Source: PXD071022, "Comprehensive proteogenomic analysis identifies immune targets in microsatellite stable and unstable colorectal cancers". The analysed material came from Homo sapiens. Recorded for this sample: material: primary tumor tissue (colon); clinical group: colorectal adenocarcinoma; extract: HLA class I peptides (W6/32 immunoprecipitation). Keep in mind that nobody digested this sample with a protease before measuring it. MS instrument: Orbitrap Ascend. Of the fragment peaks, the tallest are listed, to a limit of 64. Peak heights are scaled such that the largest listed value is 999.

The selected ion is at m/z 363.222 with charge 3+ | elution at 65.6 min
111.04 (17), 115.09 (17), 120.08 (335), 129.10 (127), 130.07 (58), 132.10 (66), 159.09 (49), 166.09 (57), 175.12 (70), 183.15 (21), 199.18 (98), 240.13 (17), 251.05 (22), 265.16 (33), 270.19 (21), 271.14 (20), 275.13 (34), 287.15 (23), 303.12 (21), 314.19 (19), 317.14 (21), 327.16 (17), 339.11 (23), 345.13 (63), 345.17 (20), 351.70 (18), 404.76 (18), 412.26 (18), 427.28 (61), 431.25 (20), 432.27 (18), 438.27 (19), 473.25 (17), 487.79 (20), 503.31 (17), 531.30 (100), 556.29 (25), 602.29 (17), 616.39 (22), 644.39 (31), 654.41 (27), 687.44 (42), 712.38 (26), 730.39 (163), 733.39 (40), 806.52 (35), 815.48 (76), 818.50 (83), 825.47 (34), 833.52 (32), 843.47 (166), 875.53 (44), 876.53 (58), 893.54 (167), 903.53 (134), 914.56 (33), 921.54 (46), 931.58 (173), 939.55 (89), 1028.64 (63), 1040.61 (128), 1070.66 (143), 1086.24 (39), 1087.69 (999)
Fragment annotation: 843.47 is y7-H2O; 199.18 is a2; 132.10 is y1; 159.09 is imm W; 733.39 is y6; 431.25 is y7++; 487.79 is y8++
Peptide: ILKEKWSAL 90%
Molecular formula: C52H86N12O13
Theoretical neutral mass: 1086.6437 Da
Share of listed intensity explained: 10%
Backbone bonds with an ion: 4 of 8
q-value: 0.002
Protein match: Ubiquitin-conjugating enzyme E2 C (UBE2C, O00762)
Residues: 117-125
Organism: Homo sapiens
Stretches of unproven order: E4-A8
Further peaks fit a co-eluting peptide: RLFGGLLRR (3+), giving 175.12 is y1; 270.19 is b2; 531.30 is b5; 644.39 is b6; 818.50 is y7; 931.58 is y8